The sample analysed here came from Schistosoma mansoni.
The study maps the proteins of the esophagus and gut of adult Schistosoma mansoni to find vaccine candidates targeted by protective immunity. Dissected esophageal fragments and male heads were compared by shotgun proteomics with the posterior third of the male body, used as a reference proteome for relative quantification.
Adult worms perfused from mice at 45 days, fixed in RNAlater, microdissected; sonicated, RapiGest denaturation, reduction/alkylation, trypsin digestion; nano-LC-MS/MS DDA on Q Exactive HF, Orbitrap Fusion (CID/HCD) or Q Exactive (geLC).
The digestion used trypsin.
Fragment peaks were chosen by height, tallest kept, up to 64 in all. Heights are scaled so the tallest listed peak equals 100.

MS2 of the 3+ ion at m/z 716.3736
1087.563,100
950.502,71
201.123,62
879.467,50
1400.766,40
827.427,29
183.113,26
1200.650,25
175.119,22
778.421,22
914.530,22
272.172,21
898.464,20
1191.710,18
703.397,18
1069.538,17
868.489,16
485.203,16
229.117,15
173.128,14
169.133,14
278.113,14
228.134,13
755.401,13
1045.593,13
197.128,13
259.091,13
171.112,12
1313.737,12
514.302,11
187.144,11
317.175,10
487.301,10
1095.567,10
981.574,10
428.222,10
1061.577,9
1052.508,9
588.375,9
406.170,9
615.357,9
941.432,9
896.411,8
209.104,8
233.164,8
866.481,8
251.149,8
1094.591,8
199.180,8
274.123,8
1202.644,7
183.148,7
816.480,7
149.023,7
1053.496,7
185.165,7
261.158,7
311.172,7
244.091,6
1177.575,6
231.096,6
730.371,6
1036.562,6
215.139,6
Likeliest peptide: EVYNQISLLHATYQALAGR
Probability correct: 0.90
Elemental formula: C96H151N27O29; Calculated monoisotopic mass: 2146.1171 Da; Mass error: -8.4 ppm; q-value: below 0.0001; Protein: Putative heat shock protein 70 (Hsp70)-interacting protein (G4VMR7); Observed mass: 2146.099 Da; Order not fixed by the main ion series: E1-V2, Y3-I6, A15-G18
Peak labels:
y1	175.119
y5	487.301
y6	615.357
y7	778.421
y8	879.467
y9	950.502
y10	1087.563
y11	1200.650
y12	1313.737
y13	1400.766
b2	229.117
a2	201.123
HA internal	209.104
LH internal	251.149
YN internal	278.113
YNQ internal	406.170